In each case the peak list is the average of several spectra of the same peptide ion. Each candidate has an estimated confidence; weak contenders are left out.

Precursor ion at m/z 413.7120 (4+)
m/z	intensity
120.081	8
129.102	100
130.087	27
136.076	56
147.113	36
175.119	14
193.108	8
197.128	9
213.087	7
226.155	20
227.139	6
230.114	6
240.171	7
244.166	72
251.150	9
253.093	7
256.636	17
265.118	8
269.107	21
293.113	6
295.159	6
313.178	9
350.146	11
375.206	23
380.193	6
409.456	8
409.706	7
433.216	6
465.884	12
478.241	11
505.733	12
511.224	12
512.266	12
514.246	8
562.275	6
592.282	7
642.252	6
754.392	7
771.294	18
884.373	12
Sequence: KKPDHYEEIHMPK (prob. 0.99)
Modified residues: none; Calculated monoisotopic mass: 1650.8188 Da; Matched intensity: 88%; Backbone bonds with an ion: 8 of 12; Source protein: Cytochrome bo(3) ubiquinol oxidase subunit 1 (cyoB, P0ABI8); Location: 575-587; Residues whose order the peaks leave open: P3-D4, H5-E7
Peak annotations:
y1 147.113
y2 244.166
y3 375.206
y4 512.266
y4^2 256.636
y5^2 313.178
y6 754.392
y9^2 592.282
y11^3 465.884
b2^2 129.102
b8^2 514.246
y1-NH3 130.087
y2-H2O 226.155
y2-NH3 227.139
y7-H2O^2 433.216
b2-NH3 240.171
b8-NH3^2 505.733
b9-NH3^2 562.275
p-NH3^4 409.456
PD internal 213.087
IH internal 251.150
DH internal 253.093
YE-CO internal 265.118
HM internal 269.107
YE internal 293.113
PDH internal 350.146
EIH internal 380.193
KPDH internal 478.241
PDHYE internal 642.252
PDHYEE internal 771.294
immonium Y 136.076
p-NH3^4 13C 409.706

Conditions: In terms of species, the sample is from Escherichia coli. Note that fragmentation was by HCD.